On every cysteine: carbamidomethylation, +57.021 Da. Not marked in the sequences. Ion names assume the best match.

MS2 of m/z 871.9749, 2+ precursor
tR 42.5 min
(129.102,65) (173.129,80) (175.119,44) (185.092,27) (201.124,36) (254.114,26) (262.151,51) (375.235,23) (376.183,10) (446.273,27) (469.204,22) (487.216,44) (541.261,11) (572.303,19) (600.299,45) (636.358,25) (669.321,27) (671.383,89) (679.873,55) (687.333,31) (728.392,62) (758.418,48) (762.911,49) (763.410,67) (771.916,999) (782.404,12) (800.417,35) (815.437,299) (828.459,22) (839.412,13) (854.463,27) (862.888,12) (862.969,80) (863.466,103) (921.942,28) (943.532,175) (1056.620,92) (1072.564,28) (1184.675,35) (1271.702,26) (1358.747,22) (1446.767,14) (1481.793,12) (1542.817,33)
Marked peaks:
175.119	y1
262.151	y2
375.235	y3
446.273	y4
671.383	y6
758.418	y7
815.437	y8
943.532	y9
1056.620	y10
1184.675	y11
1271.702	y12
636.358	y12++
1358.747	y13
679.873	y13++
1542.817	y15
771.916	y15++
828.459	y16++
201.124	b2
687.333	b7
800.417	b8
1072.564	b11
1481.793	b15
762.911	y15-H2O++
763.410	y15-NH3++
541.261	b6-H2O
669.321	b7-H2O
782.404	b8-H2O
173.129	a2
862.969	p-H2O++
863.466	p-NH3++
185.092	internal PS
487.216	internal PSSSQ
600.299	internal PSSSQL
Sequences that fit:
  SLPSSSQLKGSPQAISR | high
Monoisotopic mass: 1741.9323 Da; Error: +1.7 ppm; Intensity explained: 90%; Organism: Homo sapiens; Order not fixed by the main ion series: P3-S4, P12-Q13

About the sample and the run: The sample under study is from Homo sapiens. Sample details: strain: K562; material: nuclear fraction; extract: total protein; method: nanoLC-MS/MS Q Exactive Plus, data-dependent. Proteins were cut into peptides with trypsin. Tandem mass spectra were obtained by HCD.